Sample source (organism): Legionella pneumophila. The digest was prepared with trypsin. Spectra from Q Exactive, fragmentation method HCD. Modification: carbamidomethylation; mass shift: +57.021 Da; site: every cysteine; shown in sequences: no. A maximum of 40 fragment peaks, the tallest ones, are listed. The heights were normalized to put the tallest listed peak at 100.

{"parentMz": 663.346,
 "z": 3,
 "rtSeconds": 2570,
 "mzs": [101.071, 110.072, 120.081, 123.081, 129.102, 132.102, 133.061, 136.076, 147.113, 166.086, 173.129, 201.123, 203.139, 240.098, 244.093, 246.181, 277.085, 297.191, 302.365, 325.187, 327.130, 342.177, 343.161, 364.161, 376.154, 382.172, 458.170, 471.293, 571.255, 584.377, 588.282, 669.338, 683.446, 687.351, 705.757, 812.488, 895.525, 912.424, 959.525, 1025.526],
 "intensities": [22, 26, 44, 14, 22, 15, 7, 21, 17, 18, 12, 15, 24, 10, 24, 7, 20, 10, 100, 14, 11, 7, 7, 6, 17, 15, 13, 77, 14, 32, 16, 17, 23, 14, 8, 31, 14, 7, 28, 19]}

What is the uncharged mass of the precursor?
1987.016 Da, the result of (m/z minus 1.00728) times 3.

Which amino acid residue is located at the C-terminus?
K, lysine.

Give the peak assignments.
* 101.071 = a1
* 129.102 = y1-H2O
* 147.113 = y1
* 240.098 = b2-NH3
* 244.093 = internal DQ
* 246.181 = y2
* 277.085 = internal M[+15.9949]E
* 325.187 = internal PGAV
* 327.130 = b3-NH3
* 343.161 = internal VDQ
* 376.154 = internal VM[+15.9949]E
* 458.170 = b4-NH3
* 471.293 = y5
* 571.255 = b5-NH3
* 584.377 = y6
* 588.282 = b5
* 669.338 = b6-H2O
* 683.446 = y7
* 687.351 = b6
* 812.488 = y8
* 895.525 = y9-CH4SO
* 912.424 = b8-H2O
* 959.525 = y9

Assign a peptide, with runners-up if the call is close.
QQSMLVDQVM[+15.9949]EVLPGAVK
Probability: 99%

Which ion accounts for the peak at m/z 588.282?
Ion: b5. m/z: 588.282. Corresponds to the first 5 residues (QQSML), charge 1+.

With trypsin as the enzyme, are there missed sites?
No.

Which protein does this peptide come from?
Protein-export membrane protein SecF (secF, Q5ZU08), residues 98 to 115.

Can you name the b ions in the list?
b5 and b6.